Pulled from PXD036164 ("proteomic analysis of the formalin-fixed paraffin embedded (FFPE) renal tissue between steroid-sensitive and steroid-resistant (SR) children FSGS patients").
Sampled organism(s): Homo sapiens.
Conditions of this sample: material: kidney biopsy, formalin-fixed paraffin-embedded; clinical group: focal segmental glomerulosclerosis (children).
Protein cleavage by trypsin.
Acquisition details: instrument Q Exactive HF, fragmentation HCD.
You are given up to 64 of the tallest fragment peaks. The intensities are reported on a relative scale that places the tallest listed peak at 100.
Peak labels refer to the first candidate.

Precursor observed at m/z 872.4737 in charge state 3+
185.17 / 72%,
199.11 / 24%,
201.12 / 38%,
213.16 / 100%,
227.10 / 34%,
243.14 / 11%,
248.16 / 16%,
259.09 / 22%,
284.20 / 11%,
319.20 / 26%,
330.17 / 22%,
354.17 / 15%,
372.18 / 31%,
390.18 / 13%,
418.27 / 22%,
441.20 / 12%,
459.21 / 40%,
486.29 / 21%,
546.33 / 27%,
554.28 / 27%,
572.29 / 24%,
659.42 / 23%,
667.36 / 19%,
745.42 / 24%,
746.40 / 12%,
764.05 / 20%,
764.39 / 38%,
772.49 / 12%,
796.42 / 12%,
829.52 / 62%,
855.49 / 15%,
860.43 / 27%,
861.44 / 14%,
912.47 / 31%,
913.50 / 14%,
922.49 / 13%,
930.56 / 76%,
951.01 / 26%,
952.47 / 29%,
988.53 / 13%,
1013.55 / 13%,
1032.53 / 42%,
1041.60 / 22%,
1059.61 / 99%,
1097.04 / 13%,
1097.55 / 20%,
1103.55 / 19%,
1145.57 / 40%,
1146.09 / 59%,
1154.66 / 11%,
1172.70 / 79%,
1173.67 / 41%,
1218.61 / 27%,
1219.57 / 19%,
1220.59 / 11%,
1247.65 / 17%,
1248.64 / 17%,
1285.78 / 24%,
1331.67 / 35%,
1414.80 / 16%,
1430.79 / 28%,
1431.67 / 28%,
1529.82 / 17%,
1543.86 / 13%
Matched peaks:
* 185.17 = a2
* 213.16 = b2
* 745.42 = y5
* 764.05 = y19^3
* 764.39 = y19^3+i
* 860.43 = y6
* 912.47 = b9-H2O
* 913.50 = y15-H2O^2
* 922.49 = y15^2
* 951.01 = y16^2
* 988.53 = y7
* 1032.53 = y17^2
* 1097.04 = y18^2
* 1097.55 = y18^2+i
* 1103.55 = y8
* 1145.57 = y19^2
* 1218.61 = y9
* 1331.67 = y10
* 1529.82 = y12
Ranked matches:
- VLLPEYGGTK(fo)VVLDDKDYFLFR (prob. 65%)
- VLLPEYGGT(fo)KVVLDDKDYFLFR (prob. 15%)
- another sequence or form (prob. 20%)
Measured neutral mass: 2614.399 Da